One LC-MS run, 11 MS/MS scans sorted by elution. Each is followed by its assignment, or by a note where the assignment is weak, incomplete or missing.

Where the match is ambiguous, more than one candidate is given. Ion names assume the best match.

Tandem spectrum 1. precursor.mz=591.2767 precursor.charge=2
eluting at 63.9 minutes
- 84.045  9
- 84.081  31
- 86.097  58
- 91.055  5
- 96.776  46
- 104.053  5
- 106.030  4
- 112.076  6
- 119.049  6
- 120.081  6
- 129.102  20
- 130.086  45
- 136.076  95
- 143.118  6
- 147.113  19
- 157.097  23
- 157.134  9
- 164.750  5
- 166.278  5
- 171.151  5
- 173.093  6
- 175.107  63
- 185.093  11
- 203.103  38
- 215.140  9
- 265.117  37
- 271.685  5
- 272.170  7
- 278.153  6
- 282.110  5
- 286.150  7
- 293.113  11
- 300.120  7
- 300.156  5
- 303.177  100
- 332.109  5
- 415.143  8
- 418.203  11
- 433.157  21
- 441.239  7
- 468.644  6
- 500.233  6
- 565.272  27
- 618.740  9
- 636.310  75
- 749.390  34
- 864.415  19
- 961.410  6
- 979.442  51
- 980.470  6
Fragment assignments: [(303.177, "y2 +QR"), (418.203, "y3 +D"), (565.272, "y4 +F"), (636.310, "y5 +A"), (749.390, "y6 +L"), (864.415, "y7 +D"), (979.442, "y8 +D"), (203.103, "b2 +TT"), (433.157, "b4 +DD"), (286.150, "y2-NH3"), (185.093, "b2-H2O"), (300.120, "b3-H2O"), (415.143, "b4-H2O"), (175.107, "a2"), (300.156, "int(DLA)"), (332.109, "int(TDD)"), (84.045, "immonium Q-NH3"), (86.097, "immonium L/I"), (120.081, "immonium F")]
Candidate sequences:
#1 TTDDLAFDQR (confident)
Precursor mass error: +2.4 ppm | Taxon: Escherichia coli

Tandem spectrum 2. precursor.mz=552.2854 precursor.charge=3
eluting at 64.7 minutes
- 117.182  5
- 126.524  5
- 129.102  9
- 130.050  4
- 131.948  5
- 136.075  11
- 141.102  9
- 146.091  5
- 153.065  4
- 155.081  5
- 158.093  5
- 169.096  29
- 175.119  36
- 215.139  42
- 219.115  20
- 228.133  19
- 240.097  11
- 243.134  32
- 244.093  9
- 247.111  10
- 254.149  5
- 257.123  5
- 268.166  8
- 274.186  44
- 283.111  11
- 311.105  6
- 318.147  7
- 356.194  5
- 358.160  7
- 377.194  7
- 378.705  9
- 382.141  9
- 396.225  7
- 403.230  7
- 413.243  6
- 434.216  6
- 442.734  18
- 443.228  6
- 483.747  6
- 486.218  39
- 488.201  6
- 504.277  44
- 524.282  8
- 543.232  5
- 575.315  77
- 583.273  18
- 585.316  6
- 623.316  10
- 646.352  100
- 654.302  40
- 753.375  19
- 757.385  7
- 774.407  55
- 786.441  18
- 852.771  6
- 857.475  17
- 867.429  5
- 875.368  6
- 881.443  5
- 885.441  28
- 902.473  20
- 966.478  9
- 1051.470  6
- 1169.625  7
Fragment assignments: [(175.119, "y1 +R"), (274.186, "y2 +V"), (403.230, "y3 +E"), (504.277, "y4 +T"), (575.315, "y5 +A"), (646.352, "y6 +A"), (774.407, "y7 +Q"), (902.473, "y8 +Q"), (1169.625, "y11 +PAV"), (585.316, "y11++"), (243.134, "b2 +LE"), (358.160, "b3 +D"), (486.218, "b4 +Q"), (583.273, "b5 +P"), (654.302, "b6 +A"), (753.375, "b7 +V"), (881.443, "b8 +Q"), (158.093, "y1-NH3"), (757.385, "y7-NH3"), (378.705, "y7-H2O++"), (885.441, "y8-NH3"), (442.734, "y8-H2O++"), (443.228, "y8-NH3++"), (215.139, "a2"), (141.102, "int(PA-CO)"), (169.096, "int(PA)"), (228.133, "int(VQ)"), (244.093, "int(DQ)"), (257.123, "int(QQ)"), (268.166, "int(PAV)"), (356.194, "int(VQQ)"), (396.225, "int(QPAV)"), (524.282, "int(PAVQQ)")]
Candidate sequences:
#1 LEDQPAVQQAATEVR (confident)
Precursor mass error: +1.3 ppm | Taxon: Escherichia coli

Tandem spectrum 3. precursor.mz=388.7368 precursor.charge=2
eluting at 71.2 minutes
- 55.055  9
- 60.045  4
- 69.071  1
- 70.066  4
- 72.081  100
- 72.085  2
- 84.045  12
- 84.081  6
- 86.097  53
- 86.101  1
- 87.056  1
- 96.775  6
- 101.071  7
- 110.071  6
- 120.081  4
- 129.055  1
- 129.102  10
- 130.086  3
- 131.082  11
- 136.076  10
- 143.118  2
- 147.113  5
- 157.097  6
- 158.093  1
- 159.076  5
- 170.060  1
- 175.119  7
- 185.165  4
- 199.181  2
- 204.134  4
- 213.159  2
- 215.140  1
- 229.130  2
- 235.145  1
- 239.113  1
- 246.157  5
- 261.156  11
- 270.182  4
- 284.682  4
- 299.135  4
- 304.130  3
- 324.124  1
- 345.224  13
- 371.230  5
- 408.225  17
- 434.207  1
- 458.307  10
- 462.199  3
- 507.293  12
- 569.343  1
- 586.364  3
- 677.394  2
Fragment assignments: [(147.113, "y1 +K"), (204.134, "y2 +G"), (261.156, "y3 +G"), (408.225, "y4 +F"), (507.293, "y5 +V"), (677.394, "y7 +GI"), (157.097, "b2 +VG"), (270.182, "b3 +I"), (130.086, "y1-NH3"), (129.102, "a2"), (185.165, "int(IV-CO)"), (213.159, "int(IV)"), (72.081, "immonium V"), (84.081, "immonium K-NH3"), (86.097, "immonium L/I"), (120.081, "immonium F")]
Candidate sequences:
#1 VGIVFGGK (confident)
Precursor mass error: -0.2 ppm | Taxon: Escherichia coli

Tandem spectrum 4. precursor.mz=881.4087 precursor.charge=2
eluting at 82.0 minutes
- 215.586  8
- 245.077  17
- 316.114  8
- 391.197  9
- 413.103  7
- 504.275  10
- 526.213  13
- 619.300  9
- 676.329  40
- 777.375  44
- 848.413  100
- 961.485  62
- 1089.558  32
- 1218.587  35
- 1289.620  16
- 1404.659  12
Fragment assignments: [(391.197, "y3 +SER"), (504.275, "y4 +L"), (619.300, "y5 +D"), (676.329, "y6 +G"), (777.375, "y7 +T"), (848.413, "y8 +A"), (961.485, "y9 +L"), (1089.558, "y10 +Q"), (1218.587, "y11 +E"), (1289.620, "y12 +A"), (1404.659, "y13 +D"), (245.077, "b2 +ED"), (526.213, "b5-H2O"), (316.114, "int(DAE)")]
Candidate sequences:
#1 EDIDAEQLATGDLSER (confident)
Precursor mass error: -2.0 ppm | Taxon: Escherichia coli

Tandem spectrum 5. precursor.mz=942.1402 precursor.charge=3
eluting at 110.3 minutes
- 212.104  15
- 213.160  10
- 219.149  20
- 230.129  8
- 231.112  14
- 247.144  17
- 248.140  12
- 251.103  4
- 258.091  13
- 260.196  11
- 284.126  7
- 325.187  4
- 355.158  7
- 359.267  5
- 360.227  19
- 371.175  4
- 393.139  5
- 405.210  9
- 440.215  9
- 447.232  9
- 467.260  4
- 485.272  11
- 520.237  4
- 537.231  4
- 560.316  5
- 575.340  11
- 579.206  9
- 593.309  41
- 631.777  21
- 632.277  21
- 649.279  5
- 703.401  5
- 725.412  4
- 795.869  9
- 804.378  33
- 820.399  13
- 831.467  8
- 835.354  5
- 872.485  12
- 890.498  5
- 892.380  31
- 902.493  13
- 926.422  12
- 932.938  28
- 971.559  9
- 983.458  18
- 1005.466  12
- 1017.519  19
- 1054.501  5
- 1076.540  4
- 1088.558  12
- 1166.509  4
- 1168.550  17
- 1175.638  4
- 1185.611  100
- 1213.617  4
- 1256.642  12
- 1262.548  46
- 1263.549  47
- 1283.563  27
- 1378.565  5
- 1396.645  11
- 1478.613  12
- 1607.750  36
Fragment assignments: none
Candidate sequences: unknown
Part of the spectrum fits: FVLLTSGATVADYNDAPADAQQSEVLK (3+, m/z 941.81): b2 247.144, y2 260.196, y3 359.267, b3 360.227, y5 575.340, y6 703.401, b9 890.498, y8 902.493, y9 1017.519, y10 1088.558, b12 1175.638, y11 1185.611, y12 1256.642

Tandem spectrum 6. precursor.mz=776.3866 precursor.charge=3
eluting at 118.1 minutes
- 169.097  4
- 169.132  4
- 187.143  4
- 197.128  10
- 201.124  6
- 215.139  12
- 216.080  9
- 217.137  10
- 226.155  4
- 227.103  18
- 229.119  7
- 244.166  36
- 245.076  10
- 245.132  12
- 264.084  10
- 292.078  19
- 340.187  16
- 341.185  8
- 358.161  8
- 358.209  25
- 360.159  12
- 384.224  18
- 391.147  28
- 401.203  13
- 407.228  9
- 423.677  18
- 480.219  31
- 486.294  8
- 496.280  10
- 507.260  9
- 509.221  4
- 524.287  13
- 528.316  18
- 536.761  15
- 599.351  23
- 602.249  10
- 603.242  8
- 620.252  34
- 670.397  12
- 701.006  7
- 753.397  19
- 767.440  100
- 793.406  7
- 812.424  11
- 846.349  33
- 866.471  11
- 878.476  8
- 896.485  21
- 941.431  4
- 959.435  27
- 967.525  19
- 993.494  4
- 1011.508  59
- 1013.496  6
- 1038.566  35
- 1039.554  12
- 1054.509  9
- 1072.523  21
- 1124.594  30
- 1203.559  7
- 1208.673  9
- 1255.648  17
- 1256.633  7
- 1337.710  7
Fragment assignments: [(244.166, "y2 +PK"), (358.209, "y3 +N"), (528.316, "y5 +GL"), (599.351, "y6 +A"), (767.440, "y8 +PA"), (384.224, "y8++"), (896.485, "y9 +E"), (1011.508, "y10 +D"), (1124.594, "y11 +L"), (292.078, "b2 +C(cam)M"), (391.147, "b3 +V"), (620.252, "b5 +TQ"), (846.349, "b7 +PE"), (959.435, "b8 +I"), (1072.523, "b9 +L"), (1203.559, "b10 +M"), (226.155, "y2-H2O"), (341.185, "y3-NH3"), (878.476, "y9-H2O"), (993.494, "y10-H2O"), (602.249, "b5-H2O"), (941.431, "b8-H2O"), (1054.509, "b9-H2O"), (264.084, "a2"), (169.097, "int(PA)"), (201.124, "int(VT)"), (217.137, "int(LM-CO)"), (227.103, "int(PE)"), (229.119, "int(LD)"), (245.076, "int(DE)"), (245.132, "int(LM)"), (340.187, "int(PEI)"), (358.161, "int(LDE)"), (360.159, "int(MLD)")]
Candidate sequences:
#1 C(cam)MVTQPEILMLDEPAAGLNPK (confident)
Precursor mass error: +0.4 ppm | Taxon: Escherichia coli

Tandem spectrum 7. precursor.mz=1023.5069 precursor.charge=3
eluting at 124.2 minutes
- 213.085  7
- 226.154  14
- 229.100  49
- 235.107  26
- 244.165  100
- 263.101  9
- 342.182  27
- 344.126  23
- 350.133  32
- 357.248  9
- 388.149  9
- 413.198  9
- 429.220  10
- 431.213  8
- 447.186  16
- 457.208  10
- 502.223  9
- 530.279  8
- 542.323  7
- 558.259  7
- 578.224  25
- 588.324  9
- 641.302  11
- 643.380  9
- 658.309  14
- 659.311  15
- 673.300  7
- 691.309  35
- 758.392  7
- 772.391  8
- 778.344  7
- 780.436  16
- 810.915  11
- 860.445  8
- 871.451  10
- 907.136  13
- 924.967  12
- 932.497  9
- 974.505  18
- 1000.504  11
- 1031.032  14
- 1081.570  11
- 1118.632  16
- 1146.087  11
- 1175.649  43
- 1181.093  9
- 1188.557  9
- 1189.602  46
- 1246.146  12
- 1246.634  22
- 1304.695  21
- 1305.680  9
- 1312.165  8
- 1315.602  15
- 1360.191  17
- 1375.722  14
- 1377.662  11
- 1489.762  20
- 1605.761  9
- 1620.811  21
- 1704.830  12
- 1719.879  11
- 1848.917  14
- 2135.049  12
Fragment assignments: [(244.165, "y2 +PK"), (357.248, "y3 +I"), (542.323, "y5 +NA"), (643.380, "y6 +T"), (780.436, "y7 +H"), (1118.632, "y10 +PQL"), (1175.649, "y11 +G"), (588.324, "y11++"), (1304.695, "y12 +E"), (1375.722, "y13 +A"), (1489.762, "y14 +N"), (1620.811, "y15 +M"), (810.915, "y15++"), (1719.879, "y16 +V"), (860.445, "y16++"), (1848.917, "y17 +E"), (924.967, "y17++"), (974.505, "y18++ +V"), (1031.032, "y19++ +L"), (1081.570, "y20++ +T"), (1146.087, "y21++ +E"), (1189.602, "y22++ +S"), (1246.146, "y23++ +I"), (1360.191, "y25++ +PM"), (235.107, "b2 +SF"), (350.133, "b3 +D"), (447.186, "b4 +P"), (578.224, "b5 +M"), (691.309, "b6 +I"), (778.344, "b7 +S"), (226.154, "y2-H2O"), (1181.093, "y22-NH3++"), (673.300, "b6-H2O"), (213.085, "int(DP)"), (229.100, "int(PM)"), (263.101, "int(FD)"), (342.182, "int(PMI)"), (344.126, "int(DPM)"), (431.213, "int(ISET)"), (457.208, "int(DPMI)"), (558.259, "int(PMISE)")]
Candidate sequences:
#1 SFDPMISETLVEVMNAEGPQLHTNAIPK (confident)
Precursor mass error: -0.2 ppm | Taxon: Escherichia coli

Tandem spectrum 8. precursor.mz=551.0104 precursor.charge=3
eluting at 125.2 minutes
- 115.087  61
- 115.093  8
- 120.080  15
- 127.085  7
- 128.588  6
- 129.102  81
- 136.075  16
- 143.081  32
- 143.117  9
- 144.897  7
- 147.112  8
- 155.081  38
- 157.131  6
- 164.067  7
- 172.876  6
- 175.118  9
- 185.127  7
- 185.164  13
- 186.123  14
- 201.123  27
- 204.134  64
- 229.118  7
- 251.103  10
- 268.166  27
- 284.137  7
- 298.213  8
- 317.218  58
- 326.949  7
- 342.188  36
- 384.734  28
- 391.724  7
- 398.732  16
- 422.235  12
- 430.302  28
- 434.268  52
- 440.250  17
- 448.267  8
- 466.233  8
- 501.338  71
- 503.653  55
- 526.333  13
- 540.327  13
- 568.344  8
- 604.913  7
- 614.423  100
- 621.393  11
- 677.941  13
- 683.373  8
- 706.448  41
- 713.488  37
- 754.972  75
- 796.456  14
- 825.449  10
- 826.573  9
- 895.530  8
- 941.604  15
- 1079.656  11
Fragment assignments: [(147.112, "y1 +K"), (204.134, "y2 +G"), (317.218, "y3 +I"), (430.302, "y4 +I"), (501.338, "y5 +A"), (614.423, "y6 +L"), (713.488, "y7 +V"), (826.573, "y8 +I"), (941.604, "y9 +D"), (621.393, "y12++ +TAK"), (677.941, "y13++ +I"), (706.448, "y14++ +G"), (754.972, "y15++ +P"), (503.653, "y15+++"), (143.081, "b2 +AA"), (825.449, "b9"), (129.102, "y1-H2O"), (186.123, "y2-H2O"), (115.087, "a2"), (127.085, "int(PG-CO)"), (155.081, "int(PG)"), (185.127, "int(LA)"), (201.123, "int(DI-CO)"), (229.118, "int(DI)"), (268.166, "int(PGI)"), (298.213, "int(LAI)"), (440.250, "int(PGITA)"), (568.344, "int(PGITAK)")]
Candidate sequences:
#1 AAPGITAKDIVLAIIGK (confident)
Precursor mass error: +0.8 ppm | Taxon: Escherichia coli

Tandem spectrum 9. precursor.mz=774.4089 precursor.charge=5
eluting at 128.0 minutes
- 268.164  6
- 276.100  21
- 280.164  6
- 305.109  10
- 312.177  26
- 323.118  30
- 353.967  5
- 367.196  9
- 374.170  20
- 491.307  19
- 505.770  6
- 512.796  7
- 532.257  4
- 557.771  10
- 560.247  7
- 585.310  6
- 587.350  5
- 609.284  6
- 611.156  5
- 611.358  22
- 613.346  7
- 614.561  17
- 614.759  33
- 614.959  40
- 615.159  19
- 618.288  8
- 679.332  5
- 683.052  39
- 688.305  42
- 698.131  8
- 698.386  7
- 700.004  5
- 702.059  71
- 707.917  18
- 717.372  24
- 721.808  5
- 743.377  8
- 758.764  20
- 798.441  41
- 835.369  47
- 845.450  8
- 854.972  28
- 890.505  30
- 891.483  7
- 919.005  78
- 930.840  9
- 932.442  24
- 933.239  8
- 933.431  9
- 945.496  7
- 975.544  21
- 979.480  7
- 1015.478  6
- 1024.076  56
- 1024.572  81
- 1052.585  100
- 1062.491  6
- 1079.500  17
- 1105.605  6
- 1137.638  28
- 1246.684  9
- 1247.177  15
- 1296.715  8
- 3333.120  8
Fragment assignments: [(312.177, "y2 +HR"), (717.372, "y5 +YLE"), (845.450, "y6 +K"), (1105.605, "y8 +FL"), (798.441, "y12++"), (854.972, "y13++ +I"), (890.505, "y14++ +A"), (919.005, "y15++ +G"), (975.544, "y16++ +I"), (1024.076, "y17++ +P"), (683.052, "y17+++"), (1052.585, "y18++ +G"), (702.059, "y18+++"), (1137.638, "y20++ +GL"), (758.764, "y20+++"), (1246.684, "y22++ +SM"), (618.288, "b5"), (932.442, "b7 +WQ"), (1079.500, "b8 +F"), (1062.491, "b8-NH3"), (268.164, "int(LGP)"), (276.100, "int(SMG)"), (374.170, "int(PEF)"), (560.247, "int(PEFW)"), (609.284, "int(FWQF)"), (688.305, "int(PEFWQ)"), (835.369, "int(PEFWQF)"), (1024.572, "y17++ M+1"), (1247.177, "y22++ M+1")]
Candidate sequences:
#1 LMPEFWQFPTVSMGLGPIGAIYQAKFLKYLEHR (confident)
Precursor mass error: +0.9 ppm | Taxon: Escherichia coli

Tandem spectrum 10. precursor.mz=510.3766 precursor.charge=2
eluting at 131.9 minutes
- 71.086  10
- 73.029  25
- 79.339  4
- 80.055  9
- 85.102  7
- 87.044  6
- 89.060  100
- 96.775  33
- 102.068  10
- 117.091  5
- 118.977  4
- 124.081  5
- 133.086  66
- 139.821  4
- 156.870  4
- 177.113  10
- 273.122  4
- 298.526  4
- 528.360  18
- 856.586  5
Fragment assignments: none
Candidate sequences: no peptide assigned

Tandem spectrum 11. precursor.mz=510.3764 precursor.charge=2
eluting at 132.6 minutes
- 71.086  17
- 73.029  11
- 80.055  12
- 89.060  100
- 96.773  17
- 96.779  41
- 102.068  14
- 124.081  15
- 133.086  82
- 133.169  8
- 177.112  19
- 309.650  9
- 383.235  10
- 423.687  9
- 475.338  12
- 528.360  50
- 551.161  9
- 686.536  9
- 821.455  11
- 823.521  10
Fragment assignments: none
Candidate sequences: no confident match

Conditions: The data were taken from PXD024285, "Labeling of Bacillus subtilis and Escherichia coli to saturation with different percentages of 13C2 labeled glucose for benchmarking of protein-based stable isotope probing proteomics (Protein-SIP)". Species listed for the study: Escherichia coli and Bacillus subtilis subsp. subtilis 6051-HGW. Sample conditions: strain: K12; material: cells; medium: M9 minimal medium with glucose; treatment: glucose-2-13C labeling; dose: 0% 13C2 glucose (natural abundance). Protein digestion was performed with trypsin. MS instrument: Q Exactive Plus | fragmentation: HCD.